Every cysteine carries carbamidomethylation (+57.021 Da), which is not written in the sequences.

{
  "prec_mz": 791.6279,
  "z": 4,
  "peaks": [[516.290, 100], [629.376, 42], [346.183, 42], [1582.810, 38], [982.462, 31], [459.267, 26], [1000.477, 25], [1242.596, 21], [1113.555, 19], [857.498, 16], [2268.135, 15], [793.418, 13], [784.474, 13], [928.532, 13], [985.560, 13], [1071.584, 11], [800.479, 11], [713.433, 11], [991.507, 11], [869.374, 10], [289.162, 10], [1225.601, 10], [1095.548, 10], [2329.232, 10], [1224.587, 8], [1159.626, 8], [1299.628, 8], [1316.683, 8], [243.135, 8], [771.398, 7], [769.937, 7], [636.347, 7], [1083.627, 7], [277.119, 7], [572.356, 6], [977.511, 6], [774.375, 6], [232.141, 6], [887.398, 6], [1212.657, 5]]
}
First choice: EIETYHNLLEGGQEDFESSGAGK(+100.02)IGLGGR [probable]
Monoisotopic mass: 3162.4742 Da
Precursor error: +2.6 ppm
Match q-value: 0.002
Source protein: Keratin, type I cytoskeletal 9 (KRT9, P35527)
Location: 450-478
Observed mass: 3162.482 Da
Order not fixed by the main ion series: E1-I2, E3-N7, G12-E17, G22-K23, G25-L26, G28-R29
Peak assignments: b8-H2O+ = 982.462, y5+ = 459.267, b8+ = 1000.477, b10+ = 1242.596, b9+ = 1113.555, y8+ = 857.498, y9+ = 928.532, y10+ = 985.560, b7-H2O+ = 869.374, y3+ = 289.162, b10-H2O+ isotope = 1225.601, b9-H2O+ = 1095.548, b10-H2O+ = 1224.587, y12+ = 1159.626, b11+ = 1299.628, b2+ = 243.135, y6+ = 572.356, y2+ = 232.141, b7+ = 887.398

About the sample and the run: The sample under study is from Pseudomonas aeruginosa BWHPSA046. Experimental condition: strain: PAO1; material: total cell lysate; extract: streptavidin enrichment of desthiobiotin-clicked proteins. Proteolytic enzyme: trypsin. Source instrument: Q Exactive Plus. These are deconvoluted peaks, so an ion of higher charge, the precursor included, can appear at its 1+ m/z.